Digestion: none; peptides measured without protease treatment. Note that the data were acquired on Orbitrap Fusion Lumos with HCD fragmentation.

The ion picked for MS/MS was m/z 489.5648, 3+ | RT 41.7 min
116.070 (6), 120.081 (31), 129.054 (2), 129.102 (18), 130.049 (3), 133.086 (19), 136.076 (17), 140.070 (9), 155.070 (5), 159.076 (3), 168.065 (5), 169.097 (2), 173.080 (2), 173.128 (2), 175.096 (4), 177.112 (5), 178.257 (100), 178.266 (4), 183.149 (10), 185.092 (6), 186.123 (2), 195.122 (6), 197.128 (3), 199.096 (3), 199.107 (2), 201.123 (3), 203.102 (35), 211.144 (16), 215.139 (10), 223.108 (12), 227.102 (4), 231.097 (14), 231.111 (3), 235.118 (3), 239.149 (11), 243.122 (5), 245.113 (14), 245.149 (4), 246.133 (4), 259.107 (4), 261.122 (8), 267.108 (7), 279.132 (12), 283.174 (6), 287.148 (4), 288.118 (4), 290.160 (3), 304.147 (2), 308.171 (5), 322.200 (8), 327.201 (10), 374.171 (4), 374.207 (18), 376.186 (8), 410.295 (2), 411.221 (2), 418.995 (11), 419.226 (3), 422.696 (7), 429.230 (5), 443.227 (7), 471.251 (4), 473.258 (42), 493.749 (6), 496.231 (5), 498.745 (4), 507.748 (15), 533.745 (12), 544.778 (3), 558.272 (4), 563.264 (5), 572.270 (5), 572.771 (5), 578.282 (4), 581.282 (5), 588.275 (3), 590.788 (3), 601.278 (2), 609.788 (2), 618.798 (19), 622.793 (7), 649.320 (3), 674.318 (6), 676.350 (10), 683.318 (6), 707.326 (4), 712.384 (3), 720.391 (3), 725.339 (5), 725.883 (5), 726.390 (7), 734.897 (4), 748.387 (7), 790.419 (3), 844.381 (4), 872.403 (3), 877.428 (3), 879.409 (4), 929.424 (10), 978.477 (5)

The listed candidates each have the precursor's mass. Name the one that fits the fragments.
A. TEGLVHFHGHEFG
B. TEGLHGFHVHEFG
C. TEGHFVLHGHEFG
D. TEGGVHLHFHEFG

B, that is, TEGLHGFHVHEFG. Count the b and y ions that match: 10 for A, 14 for B, 9 for C and 9 for D.

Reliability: confident
Assigned peaks: imm. F (120.081); a2 (203.102); y2 (223.108); b2 (231.097); b3 (288.118); int(GLH) (308.171); y9(2+) (533.745); b10(2+) (558.272); y10-H2O(2+) (581.282); y5 (588.275); y11-H2O(2+) (609.788); y11(2+) (618.798); b11(2+) (622.793); y12-H2O(2+) (674.318); y12(2+) (683.318); y6-H2O (707.326); y6 (725.339); y7 (872.403); b8 (879.409); y8 (929.424); b9 (978.477)